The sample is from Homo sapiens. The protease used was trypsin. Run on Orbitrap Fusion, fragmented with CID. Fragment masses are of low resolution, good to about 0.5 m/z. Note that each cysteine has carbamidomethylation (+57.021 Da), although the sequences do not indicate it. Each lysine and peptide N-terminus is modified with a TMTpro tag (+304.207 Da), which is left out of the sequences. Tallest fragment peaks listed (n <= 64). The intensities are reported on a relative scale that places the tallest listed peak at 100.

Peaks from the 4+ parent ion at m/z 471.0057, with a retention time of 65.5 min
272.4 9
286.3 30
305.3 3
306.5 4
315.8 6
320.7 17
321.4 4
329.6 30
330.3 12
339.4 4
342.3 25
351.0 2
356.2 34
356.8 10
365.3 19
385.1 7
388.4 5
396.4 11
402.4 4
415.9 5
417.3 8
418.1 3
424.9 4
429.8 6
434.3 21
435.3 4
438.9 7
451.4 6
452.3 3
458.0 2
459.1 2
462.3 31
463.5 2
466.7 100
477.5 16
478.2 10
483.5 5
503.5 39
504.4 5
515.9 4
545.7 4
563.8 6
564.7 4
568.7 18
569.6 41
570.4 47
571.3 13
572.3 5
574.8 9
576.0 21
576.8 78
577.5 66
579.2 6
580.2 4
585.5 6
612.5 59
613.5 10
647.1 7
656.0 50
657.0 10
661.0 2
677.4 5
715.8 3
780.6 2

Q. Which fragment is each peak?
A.
| m/z | ion |
|---|---|
| 466.7 | p-18(4+) |
| 576.8 | y7(2+) |
| 612.5 | y8(2+) |
| 656.0 | y9(2+) |
| 503.5 | y6(2+) |
| 286.3 | b2(2+) |
| 329.6 | b3(2+) |
| 434.3 | b1 |
| 365.3 | b4(2+) |
| 417.3 | y4(2+) |
| 451.4 | y1 |
| 677.4 | y3 |
| 435.3 | b1 isotope |

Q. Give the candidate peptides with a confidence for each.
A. {"EHSAFGDRPEK": "99%"}

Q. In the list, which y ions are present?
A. y1, y3, y4, y6, y7, y8 and y9.

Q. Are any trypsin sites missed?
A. Missed sites: 0.

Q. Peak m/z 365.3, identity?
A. The ion b4(2+) accounts for m/z 365.3: the first 4 residues (EHSA), charge 2+.